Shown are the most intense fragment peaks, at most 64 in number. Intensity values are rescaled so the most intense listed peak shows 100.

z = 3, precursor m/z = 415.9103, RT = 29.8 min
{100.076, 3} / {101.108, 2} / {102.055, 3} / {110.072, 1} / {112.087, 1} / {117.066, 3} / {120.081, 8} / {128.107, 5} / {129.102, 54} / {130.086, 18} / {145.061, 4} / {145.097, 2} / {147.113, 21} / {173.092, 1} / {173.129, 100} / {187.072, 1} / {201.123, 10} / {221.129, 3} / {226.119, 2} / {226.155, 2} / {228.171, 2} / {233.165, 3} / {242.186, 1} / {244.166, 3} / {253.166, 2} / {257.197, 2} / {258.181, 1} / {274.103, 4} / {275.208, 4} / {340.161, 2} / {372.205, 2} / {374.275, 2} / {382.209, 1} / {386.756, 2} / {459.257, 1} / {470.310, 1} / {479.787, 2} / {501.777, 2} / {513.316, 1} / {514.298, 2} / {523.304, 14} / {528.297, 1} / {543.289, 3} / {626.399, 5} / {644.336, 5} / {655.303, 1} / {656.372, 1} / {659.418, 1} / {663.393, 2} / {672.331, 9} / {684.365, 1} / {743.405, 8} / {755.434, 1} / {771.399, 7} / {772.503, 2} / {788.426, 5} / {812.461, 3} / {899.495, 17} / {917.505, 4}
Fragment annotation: 147.113 y1 | 275.208 y2 | 374.275 y3 | 659.418 y5 | 772.503 y6 | 386.756 y6++ | 479.787 y8++ | 523.304 y9++ | 201.123 b2 | 743.405 b7 | 372.205 b7++ | 129.102 y1-H2O | 130.086 y1-NH3 | 257.197 y2-H2O | 258.181 y2-NH3 | 514.298 y9-H2O++ | 173.129 a2 | 117.066 SG-CO internal | 145.061 SG internal | 187.072 GE internal | 228.171 VK internal | 274.103 SGE internal | 513.316 REVK internal | 101.108 imm K | 102.055 imm E | 112.087 imm R-NH3
ID: SLSGELREVKK, very strong
Modifications: none; Elemental formula: C53H96N16O18; Precursor mass error: +0.2 ppm; Share of listed intensity explained: 71%; Protein match: Cell division cycle and apoptosis regulator protein 1 (Ccar1, Q8CH18); Observed mass: 1244.709 Da

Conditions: Species sampled: Mus musculus. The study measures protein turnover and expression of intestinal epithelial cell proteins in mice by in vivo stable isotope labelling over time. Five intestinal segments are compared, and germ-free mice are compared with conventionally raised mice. Sample details: fraction: SAX fraction pH 11. The digesting enzyme was trypsin. The experiment used HCD for fragmentation.